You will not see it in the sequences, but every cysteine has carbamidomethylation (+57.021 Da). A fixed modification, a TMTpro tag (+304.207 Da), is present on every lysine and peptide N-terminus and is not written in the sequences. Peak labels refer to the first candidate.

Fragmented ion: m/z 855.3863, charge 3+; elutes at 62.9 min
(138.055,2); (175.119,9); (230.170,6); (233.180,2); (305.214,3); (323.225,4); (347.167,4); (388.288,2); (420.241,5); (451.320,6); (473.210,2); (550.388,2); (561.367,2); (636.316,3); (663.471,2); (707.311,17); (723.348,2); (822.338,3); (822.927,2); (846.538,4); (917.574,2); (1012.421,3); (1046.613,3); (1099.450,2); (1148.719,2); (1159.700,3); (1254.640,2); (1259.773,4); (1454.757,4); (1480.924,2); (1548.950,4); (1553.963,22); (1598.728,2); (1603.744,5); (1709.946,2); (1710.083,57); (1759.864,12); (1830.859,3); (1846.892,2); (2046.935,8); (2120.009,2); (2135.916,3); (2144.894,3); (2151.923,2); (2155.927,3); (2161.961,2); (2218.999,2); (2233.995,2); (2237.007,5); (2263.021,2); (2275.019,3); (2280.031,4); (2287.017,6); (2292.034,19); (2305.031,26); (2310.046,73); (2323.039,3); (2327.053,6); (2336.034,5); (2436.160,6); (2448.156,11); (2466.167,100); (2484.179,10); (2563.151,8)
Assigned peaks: 175.119 [y1], 305.214 [whole tag], 347.167 [y3], 420.241 [b1], 473.210 [y5-H3PO4], 636.316 [b3], 707.311 [y7-H3PO4], 723.348 [b4], 822.338 [y8-H3PO4], 822.927 [b9++], 1012.421 [b6], 1099.450 [b7], 1254.640 [y9-H3PO4], 1454.757 [y11-H3PO4], 1759.864 [b10], 1830.859 [y14-H3PO4], 1846.892 [b11], 2046.935 [y16-H3PO4], 2120.009 [b14-H3PO4], 2144.894 [y16], 2275.019 [b15]
Peptide call: DSESCESLKDSFGS[Phospho]GDR, probability 0.95
Modified residues: phosphorylation on S14
Formula: C89[13C]14H165N24[15N]4O43PS
Calculated mass: 2563.1395 Da
Precursor mass error: -0.9 ppm
Intensity explained: 18%
Stretches of unproven order: S2-E3, C5-E6, L8-K9, F12-S14

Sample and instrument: Source organism: Rattus norvegicus. Conditions of this sample: material: hippocampus; time: young adult (8 weeks old at start); tmt mix: ethanol gavage and water gavage rats; fraction: 7. Proteolysis was carried out with trypsin. The instrument was Q Exactive HF.